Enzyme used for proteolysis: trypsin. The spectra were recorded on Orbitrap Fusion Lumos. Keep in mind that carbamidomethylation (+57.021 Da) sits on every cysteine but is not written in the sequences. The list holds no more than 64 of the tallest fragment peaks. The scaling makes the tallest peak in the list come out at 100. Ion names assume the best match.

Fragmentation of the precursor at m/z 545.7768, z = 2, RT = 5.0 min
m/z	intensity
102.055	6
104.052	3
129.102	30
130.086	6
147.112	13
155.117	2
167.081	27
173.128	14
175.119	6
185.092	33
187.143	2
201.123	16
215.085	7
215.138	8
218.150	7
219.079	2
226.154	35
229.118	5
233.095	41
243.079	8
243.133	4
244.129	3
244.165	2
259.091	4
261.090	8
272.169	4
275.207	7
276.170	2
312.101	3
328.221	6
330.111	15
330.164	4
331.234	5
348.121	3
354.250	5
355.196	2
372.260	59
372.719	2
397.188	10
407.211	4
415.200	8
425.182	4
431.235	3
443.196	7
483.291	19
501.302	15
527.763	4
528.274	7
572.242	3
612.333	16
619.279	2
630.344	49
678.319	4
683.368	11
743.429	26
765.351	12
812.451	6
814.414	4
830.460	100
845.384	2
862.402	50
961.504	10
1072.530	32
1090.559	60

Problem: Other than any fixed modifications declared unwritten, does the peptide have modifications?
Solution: No.

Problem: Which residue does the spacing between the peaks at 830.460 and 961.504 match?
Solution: The peaks are 131.044 apart, matching methionine (M) with residue mass 131.040.

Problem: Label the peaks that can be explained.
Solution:
- y1, 147.112
- y2, 275.207
- y3, 372.260
- y4, 501.302
- y5, 630.344
- y6, 743.429
- y7, 830.460
- y8, 961.504
- b2, 261.090
- b3, 348.121
- y1-H2O, 129.102
- y1-NH3, 130.086
- y3-H2O, 354.250
- y4-H2O, 483.291
- y5-H2O, 612.333
- y7-H2O, 812.451
- b2-H2O, 243.079
- b3-H2O, 330.111
- b4-H2O, 443.196
- b5-H2O, 572.242
- a1, 102.055
- a2, 233.095
- internal SL-CO, 173.128
- internal SL, 201.123
- internal LE-CO, 215.138
- internal MS, 219.079
- internal PK, 226.154
- internal LE, 243.133
- internal EE, 259.091
- internal SLE, 330.164
- internal EPK, 355.196
- imm(M), 104.052

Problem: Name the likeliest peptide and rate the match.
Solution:
1. EMSLEEPKK (confidence 99%)